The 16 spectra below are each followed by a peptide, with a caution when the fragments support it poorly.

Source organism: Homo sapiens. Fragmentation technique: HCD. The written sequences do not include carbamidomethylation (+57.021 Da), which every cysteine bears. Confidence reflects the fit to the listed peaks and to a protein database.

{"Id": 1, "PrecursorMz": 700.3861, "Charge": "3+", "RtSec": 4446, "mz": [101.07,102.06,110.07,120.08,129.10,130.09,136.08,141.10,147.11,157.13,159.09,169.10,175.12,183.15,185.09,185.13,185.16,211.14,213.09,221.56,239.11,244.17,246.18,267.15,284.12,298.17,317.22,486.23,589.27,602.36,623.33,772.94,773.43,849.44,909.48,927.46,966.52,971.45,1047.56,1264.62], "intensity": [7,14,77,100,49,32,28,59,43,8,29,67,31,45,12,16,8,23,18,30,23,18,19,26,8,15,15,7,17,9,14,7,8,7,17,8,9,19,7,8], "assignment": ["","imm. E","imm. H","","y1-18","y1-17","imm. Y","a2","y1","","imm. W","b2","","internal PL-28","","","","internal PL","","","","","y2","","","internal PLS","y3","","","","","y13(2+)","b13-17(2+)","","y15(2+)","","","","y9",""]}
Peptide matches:
1) APLSWELVRPHIYGYAVK (good, 90%)
Calculated mass: 2098.1364 Da
Intensity explained: 58%

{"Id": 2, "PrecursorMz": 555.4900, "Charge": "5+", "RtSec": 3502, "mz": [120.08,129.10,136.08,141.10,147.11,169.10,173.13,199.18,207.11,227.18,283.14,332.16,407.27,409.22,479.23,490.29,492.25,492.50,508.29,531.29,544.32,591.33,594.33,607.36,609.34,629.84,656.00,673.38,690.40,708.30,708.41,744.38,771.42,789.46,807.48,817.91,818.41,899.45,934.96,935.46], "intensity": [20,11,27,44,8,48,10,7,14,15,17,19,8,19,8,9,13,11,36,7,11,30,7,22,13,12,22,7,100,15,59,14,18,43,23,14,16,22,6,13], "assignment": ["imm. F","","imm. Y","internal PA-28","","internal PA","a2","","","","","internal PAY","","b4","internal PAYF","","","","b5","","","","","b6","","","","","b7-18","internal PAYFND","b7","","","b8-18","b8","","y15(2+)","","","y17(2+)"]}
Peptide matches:
1) VTHAVVTVPAYFNDAQRQATKDAGTI (good, 90%)
Calculated mass: 2772.4195 Da
Intensity explained: 64%

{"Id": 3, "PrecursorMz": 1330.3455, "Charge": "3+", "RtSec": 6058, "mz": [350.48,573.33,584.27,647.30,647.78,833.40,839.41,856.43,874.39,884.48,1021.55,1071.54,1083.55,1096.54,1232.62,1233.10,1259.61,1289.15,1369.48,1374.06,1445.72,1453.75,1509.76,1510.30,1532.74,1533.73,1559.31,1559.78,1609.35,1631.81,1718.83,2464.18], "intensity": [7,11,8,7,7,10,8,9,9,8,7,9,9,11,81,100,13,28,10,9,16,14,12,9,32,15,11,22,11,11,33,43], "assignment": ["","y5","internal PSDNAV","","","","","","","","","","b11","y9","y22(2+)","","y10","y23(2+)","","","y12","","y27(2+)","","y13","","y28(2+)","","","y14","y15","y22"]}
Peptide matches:
1) SISPSDNAVVLTNLLPGTEYVVSVSSVYEQHESTPLR via the M+1 peak (good, 85%)
2) anything else (speculative, 15%)
Calculated mass: 3987.0113 Da
Intensity explained: 54%

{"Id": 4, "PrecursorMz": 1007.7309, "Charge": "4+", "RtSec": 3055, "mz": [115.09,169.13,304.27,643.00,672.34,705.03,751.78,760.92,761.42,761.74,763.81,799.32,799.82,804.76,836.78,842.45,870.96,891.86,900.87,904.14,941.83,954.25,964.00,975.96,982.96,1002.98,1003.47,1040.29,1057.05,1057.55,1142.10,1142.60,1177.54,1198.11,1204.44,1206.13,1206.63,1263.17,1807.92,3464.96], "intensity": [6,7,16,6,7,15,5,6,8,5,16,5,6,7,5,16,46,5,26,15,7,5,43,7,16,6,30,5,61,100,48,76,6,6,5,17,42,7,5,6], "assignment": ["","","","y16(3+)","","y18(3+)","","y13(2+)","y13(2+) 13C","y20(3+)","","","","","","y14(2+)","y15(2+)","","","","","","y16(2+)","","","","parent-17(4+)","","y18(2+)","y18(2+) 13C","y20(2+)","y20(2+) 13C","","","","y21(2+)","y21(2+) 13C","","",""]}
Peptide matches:
1) SCQGDSGGPVVCN(+0.98)GQLQGIVSWGYGCAQKRRPGVYTK (speculative, 35%)
2) SCQGDSGGPVVCNGQLQ(+0.98)GIVSWGYGCAQKRRPGVYTK (speculative, 5%)
3) SCQGDSGGPVVCNGQLQGIVSWGYGCAQKRRPGVYTK via the M+1 peak (speculative, 5%)
4) anything else (tentative, 55%)

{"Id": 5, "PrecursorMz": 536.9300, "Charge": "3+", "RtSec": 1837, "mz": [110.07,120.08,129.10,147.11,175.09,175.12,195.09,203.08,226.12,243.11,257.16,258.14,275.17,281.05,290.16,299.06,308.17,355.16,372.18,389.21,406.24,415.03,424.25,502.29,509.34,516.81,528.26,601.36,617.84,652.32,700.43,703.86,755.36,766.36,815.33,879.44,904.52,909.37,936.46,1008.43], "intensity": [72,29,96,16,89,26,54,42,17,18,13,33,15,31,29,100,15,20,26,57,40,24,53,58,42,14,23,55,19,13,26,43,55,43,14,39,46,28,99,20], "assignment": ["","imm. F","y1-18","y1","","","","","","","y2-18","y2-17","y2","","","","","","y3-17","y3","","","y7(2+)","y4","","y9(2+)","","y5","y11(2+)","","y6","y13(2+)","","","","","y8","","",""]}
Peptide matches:
1) (+42.01)-CGDSDKGFVVINQK (good, 90%)
Calculated mass: 1607.7614 Da
Intensity explained: 39%

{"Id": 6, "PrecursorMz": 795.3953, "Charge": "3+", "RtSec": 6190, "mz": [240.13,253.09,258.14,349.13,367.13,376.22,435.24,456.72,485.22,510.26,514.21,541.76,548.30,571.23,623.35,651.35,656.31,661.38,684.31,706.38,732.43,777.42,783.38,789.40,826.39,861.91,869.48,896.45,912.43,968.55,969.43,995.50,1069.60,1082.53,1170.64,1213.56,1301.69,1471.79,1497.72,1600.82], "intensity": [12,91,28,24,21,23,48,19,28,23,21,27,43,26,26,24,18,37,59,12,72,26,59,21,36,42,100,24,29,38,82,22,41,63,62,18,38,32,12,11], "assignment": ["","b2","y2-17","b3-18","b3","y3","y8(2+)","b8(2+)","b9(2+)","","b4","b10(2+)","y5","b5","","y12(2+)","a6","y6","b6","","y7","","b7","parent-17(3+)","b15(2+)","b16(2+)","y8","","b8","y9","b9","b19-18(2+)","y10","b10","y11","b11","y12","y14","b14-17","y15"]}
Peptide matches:
1) HDNFGIVEGLMTTVHAITATQK via the M+1 peak (good, 90%)
Calculated mass: 2382.2002 Da
Intensity explained: 91%

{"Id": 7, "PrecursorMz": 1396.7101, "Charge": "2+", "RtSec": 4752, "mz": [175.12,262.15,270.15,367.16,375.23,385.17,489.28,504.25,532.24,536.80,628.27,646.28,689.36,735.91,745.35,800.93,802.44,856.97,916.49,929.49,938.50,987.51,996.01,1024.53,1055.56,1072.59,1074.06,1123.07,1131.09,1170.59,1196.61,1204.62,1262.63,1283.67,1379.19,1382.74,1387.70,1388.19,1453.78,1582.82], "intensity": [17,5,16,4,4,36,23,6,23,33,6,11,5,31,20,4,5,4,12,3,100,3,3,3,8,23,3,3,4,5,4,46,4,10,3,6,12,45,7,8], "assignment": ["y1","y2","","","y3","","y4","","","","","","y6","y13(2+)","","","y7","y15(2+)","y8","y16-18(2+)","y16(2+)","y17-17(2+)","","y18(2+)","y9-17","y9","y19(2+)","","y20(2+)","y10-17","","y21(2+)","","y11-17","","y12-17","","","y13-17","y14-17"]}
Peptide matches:
1) LRDFNVGDYIQ(+0.98)AVLDRNLAENISR (good, 90%)
Calculated mass: 2791.4253 Da
Intensity explained: 59%

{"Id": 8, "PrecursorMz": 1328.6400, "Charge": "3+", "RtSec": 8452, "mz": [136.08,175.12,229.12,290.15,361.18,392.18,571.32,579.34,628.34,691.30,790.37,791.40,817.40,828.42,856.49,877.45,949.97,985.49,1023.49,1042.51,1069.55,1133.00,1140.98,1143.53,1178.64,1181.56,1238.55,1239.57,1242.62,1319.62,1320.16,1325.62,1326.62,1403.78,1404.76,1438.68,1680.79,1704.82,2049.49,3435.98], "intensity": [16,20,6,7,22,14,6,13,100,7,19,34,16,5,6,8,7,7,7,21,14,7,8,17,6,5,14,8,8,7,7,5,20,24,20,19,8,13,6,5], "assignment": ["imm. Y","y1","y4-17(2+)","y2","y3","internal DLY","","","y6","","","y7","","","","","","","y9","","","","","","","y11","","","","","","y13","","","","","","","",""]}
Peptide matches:
1) TYNSIMKCDIDIRKDLYANNVMSGGTTMYPGIADR (tentative, 60%)
2) anything else (tentative, 40%)

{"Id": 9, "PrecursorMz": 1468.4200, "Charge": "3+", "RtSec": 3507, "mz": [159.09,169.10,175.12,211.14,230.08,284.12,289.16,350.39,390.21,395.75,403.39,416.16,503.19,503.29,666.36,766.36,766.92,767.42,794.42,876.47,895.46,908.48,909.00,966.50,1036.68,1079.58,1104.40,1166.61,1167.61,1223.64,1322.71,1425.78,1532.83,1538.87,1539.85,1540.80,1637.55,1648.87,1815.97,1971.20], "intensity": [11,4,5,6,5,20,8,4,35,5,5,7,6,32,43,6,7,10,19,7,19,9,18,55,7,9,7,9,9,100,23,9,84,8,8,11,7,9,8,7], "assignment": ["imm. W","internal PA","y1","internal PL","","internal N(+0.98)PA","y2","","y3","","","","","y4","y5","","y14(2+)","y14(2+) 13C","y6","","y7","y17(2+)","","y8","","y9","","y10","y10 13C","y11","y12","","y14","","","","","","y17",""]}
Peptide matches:
1) NWSPALTISKVLLSICSLLTDCN(+0.98)PADPLVGSIATQYLTNR (tentative, 45%)
2) N(+0.98)WSPALTISKVLLSICSLLTDCNPADPLVGSIATQYLTNR (speculative, 35%)
3) NWSPALTISKVLLSICSLLTDCNPADPLVGSIATQYLTNR via the M+1 peak (speculative, 10%)

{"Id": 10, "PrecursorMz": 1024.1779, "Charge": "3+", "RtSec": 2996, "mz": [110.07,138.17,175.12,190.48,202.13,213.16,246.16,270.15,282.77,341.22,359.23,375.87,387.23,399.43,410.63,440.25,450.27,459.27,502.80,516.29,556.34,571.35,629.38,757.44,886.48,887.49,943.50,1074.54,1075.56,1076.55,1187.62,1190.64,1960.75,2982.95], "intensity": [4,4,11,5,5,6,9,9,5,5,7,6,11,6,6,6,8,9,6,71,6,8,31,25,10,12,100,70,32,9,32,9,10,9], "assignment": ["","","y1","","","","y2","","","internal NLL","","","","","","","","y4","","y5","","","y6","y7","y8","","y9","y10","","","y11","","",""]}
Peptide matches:
1) SGGGRSKYAKICFEDNLLMGEQLGNVAR (good, 90%)
Calculated mass: 3069.5124 Da
Intensity explained: 66%

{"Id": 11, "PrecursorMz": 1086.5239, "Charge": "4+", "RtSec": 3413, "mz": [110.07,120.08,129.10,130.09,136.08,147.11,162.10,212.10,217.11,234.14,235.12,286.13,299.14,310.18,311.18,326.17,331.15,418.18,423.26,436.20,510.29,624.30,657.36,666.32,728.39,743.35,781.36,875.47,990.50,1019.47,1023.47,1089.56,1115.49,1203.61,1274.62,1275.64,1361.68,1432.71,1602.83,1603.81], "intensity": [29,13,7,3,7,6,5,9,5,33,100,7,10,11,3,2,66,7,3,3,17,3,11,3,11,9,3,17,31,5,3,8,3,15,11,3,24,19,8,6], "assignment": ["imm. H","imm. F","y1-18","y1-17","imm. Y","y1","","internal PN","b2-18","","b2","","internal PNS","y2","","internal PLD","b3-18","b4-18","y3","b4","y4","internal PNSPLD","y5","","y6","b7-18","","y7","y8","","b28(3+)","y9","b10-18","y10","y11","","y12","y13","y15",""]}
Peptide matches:
1) HPNSPLDEENLTQENQDRGTHVDLGLASANVDFAFSLYK via the M+1 peak (good, 85%)
2) anything else (speculative, 15%)
Calculated mass: 4341.0574 Da
Intensity explained: 88%

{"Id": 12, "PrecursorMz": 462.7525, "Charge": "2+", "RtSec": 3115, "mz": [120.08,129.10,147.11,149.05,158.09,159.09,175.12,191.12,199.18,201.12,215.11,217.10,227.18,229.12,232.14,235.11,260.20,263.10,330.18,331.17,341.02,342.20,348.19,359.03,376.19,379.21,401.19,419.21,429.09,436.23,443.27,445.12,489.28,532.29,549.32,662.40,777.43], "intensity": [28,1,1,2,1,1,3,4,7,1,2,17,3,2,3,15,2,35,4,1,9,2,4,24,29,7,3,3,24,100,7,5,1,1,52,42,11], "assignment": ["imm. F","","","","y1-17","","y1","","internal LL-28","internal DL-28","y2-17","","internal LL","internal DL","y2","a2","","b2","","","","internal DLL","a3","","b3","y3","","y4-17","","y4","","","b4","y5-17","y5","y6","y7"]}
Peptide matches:
1) FDLLGFGR (firm, 99%)
Calculated mass: 923.4865 Da
Intensity explained: 77%

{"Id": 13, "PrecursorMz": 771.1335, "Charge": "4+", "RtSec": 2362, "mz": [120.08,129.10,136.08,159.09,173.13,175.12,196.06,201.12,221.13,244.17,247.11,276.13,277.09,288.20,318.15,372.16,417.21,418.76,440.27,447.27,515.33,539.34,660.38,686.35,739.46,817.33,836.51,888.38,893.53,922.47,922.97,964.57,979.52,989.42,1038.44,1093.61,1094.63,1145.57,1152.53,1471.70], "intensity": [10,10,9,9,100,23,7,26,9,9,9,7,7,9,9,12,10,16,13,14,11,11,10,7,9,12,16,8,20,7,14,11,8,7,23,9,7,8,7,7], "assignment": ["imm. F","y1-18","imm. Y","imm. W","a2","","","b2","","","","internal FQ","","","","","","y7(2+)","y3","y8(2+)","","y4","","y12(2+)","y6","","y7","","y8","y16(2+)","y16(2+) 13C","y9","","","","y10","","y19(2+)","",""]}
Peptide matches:
1) SLSTFQQM(+15.99)WISKQEYDEAGPSIVHRK (good, 90%)
Calculated mass: 3080.5026 Da
Intensity explained: 61%

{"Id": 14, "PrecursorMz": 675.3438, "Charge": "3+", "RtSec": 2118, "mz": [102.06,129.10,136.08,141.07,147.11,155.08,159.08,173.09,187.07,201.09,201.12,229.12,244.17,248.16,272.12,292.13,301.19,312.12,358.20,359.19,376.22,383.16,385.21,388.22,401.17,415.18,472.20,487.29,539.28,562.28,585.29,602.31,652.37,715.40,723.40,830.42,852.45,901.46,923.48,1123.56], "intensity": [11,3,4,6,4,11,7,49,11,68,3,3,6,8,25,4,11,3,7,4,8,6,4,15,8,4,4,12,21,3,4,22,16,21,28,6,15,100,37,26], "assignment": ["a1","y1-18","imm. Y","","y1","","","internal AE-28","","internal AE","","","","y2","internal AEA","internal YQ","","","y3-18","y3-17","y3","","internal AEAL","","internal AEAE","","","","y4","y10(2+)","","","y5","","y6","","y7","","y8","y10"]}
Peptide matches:
1) EEIARSSKAEAEALYQTK (good, 90%)
Calculated mass: 2023.0222 Da
Intensity explained: 58%

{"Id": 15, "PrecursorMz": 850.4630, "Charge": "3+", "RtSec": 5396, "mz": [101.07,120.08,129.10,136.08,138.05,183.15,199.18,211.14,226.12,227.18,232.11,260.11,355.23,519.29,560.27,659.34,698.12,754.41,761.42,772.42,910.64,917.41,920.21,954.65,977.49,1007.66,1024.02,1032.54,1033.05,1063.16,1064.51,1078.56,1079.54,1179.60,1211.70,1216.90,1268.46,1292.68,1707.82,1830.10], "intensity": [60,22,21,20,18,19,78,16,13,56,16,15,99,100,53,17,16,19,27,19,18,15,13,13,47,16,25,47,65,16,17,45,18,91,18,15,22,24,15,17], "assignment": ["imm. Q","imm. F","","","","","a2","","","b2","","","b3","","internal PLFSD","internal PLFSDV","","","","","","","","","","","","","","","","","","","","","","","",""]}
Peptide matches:
1) LLQMPLFSDVLLTTSEKPQFKI via the M+1 peak (speculative, 30%)
2) LLQMPLFSDVLLTTSEKPQ(+0.98)FKI (speculative, 25%)
3) anything else (tentative, 45%)

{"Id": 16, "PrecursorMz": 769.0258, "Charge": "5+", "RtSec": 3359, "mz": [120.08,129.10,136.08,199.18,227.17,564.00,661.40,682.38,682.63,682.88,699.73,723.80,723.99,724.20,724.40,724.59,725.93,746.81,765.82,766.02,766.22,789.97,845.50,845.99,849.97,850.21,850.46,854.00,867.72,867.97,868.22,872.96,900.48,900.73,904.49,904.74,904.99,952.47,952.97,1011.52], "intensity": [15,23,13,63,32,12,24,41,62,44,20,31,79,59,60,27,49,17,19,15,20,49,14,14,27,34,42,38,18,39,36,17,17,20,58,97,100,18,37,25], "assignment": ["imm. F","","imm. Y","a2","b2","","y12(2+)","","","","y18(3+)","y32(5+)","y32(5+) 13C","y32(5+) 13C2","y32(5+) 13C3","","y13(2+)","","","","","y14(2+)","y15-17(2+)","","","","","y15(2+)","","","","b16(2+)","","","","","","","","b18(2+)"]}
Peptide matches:
1) LIFAGKQLEDGRTLSDYNIQKESTLHLVLRLRGG (tentative, 60%)
2) anything else (tentative, 40%)